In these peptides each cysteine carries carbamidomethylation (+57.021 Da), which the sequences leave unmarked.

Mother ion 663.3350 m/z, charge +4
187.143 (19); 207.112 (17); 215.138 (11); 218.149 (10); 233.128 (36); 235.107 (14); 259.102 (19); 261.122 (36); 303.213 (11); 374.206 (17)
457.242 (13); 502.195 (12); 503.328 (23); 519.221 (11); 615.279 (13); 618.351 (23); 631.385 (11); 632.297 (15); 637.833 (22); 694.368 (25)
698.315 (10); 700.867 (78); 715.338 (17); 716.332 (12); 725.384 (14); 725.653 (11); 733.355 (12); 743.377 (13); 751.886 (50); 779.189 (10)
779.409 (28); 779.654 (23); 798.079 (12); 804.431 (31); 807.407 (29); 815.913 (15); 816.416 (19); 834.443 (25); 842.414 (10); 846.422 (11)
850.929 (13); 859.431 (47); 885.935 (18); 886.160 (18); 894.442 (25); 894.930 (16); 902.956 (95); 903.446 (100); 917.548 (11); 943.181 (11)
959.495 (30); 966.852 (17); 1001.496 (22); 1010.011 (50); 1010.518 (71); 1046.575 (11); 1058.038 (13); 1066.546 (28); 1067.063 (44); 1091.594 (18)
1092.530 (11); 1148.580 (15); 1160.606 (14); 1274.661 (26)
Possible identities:
1) SGNPYITLSSQDINNK(+114.04)WDTVRK	99%
PTMs: a diglycine remnant of ubiquitin on K16
Molecular formula: C114H180N34O39
Precursor mass error: -1.4 ppm
Matched intensity: 64%
Bond coverage: 16 of 21
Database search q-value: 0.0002
Species: Mus musculus
Neutral mass: 2649.311 Da
Order not fixed by the main ion series: S1-N3, P4-Y5, T19-V20, R21-K22
Interpreted peaks: 187.14 internal-IT-CO | 215.14 internal-IT | 233.13 internal-PY-CO | 259.10 b3 | 261.12 internal-PY | 303.21 y2 | 374.21 internal-PYI | 502.20 b5-NH3 | 503.33 y4 | 519.22 b5 | 615.28 b6-NH3 | 618.35 y5 | 632.30 b6 | 637.83 y9++ | 694.37 y10++ | 715.34 b7-H2O | 716.33 b7-NH3 | 733.36 b7 | 743.38 y11-NH3++ | 751.89 y11++ | 798.08 y19+++ | 804.43 y6 | 807.41 y12-NH3++ | 815.91 y12++ | 816.42 y12++ 13C | 846.42 b8 | 850.93 y13-NH3++ | 859.43 y13++ | 894.44 y14-NH3++ | 902.96 y14++ | 959.50 y15++ | 1001.50 y16-NH3++ | 1010.01 y16++ | 1010.52 y16++ 13C | 1046.58 y7 | 1058.04 y17-NH3++ | 1066.55 y17++ | 1148.58 b11 | 1160.61 y8 | 1274.66 y9

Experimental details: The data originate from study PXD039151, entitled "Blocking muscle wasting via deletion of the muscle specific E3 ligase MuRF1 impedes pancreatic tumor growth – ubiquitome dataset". The sample was sourced from Mus musculus. Sample conditions: material: tibialis anterior muscle (pooled); extract: diGly (K-ε-GG) ubiquitin remnant peptide enrichment. Digestion was done with trypsin. Peptides were fragmented with HCD and the spectra were recorded on Orbitrap Fusion Lumos.